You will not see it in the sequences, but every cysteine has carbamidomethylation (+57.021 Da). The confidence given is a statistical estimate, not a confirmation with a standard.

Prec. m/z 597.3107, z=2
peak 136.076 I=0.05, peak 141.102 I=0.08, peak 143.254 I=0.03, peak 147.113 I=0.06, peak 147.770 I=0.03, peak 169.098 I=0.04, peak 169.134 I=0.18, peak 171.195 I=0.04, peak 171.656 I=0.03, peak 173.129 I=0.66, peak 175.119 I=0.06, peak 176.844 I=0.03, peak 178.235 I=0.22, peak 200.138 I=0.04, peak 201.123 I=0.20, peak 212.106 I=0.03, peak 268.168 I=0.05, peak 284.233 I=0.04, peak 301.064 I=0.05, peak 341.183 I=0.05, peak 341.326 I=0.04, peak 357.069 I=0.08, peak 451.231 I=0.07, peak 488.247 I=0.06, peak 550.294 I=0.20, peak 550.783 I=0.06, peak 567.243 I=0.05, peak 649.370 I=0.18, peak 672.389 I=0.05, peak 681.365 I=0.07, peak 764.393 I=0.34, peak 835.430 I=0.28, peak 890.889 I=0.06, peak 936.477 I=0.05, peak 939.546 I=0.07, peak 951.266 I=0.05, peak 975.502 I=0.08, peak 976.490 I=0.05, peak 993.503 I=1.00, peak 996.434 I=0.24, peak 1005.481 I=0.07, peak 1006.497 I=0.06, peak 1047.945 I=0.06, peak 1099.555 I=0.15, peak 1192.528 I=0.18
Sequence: SLGTADVVFER 0.99
Modifications: none; Formula: C52H84N14O18; Calculated mass: 1192.6088 Da; Explained intensity: 56%; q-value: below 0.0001; Precursor neutral mass: 1192.607 Da
Fragment annotation:
peak 136.076 I=0.05 <n/a>, peak 141.102 I=0.08 <n/a>, peak 143.254 I=0.03 <n/a>, peak 147.113 I=0.06 <n/a>, peak 147.770 I=0.03 <n/a>, peak 169.098 I=0.04 <n/a>, peak 169.134 I=0.18 <n/a>, peak 171.195 I=0.04 <n/a>, peak 171.656 I=0.03 <n/a>, peak 173.129 I=0.66 <a2>, peak 175.119 I=0.06 <y1>, peak 176.844 I=0.03 <n/a>, peak 178.235 I=0.22 <n/a>, peak 200.138 I=0.04 <n/a>, peak 201.123 I=0.20 <b2>, peak 212.106 I=0.03 <n/a>, peak 268.168 I=0.05 <n/a>, peak 284.233 I=0.04 <n/a>, peak 301.064 I=0.05 <n/a>, peak 341.183 I=0.05 <b4-H2O>, peak 341.326 I=0.04 <n/a>, peak 357.069 I=0.08 <n/a>, peak 451.231 I=0.07 <y3>, peak 488.247 I=0.06 <y9-H2O 2+>, peak 550.294 I=0.20 <y4>, peak 550.783 I=0.06 <n/a>, peak 567.243 I=0.05 <n/a>, peak 649.370 I=0.18 <y5>, peak 672.389 I=0.05 <n/a>, peak 681.365 I=0.07 <n/a>, peak 764.393 I=0.34 <y6>, peak 835.430 I=0.28 <y7>, peak 890.889 I=0.06 <n/a>, peak 936.477 I=0.05 <y8>, peak 939.546 I=0.07 <n/a>, peak 951.266 I=0.05 <n/a>, peak 975.502 I=0.08 <n/a>, peak 976.490 I=0.05 <n/a>, peak 993.503 I=1.00 <y9>, peak 996.434 I=0.24 <n/a>, peak 1005.481 I=0.07 <n/a>, peak 1006.497 I=0.06 <n/a>, peak 1047.945 I=0.06 <n/a>, peak 1099.555 I=0.15 <n/a>, peak 1192.528 I=0.18 <n/a>

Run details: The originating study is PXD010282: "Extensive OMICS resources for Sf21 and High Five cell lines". The study covers Spodoptera frugiperda and Trichoplusia ni. Sample details: strain: High Five; material: cells; extract: tryptic peptides, high pH reversed-phase prefractionated; method: MaxQuant Andromeda peak list, HCD FTMS. Enzyme used for proteolysis: trypsin. Charge deconvolution was applied to those fragments whose charge was readable.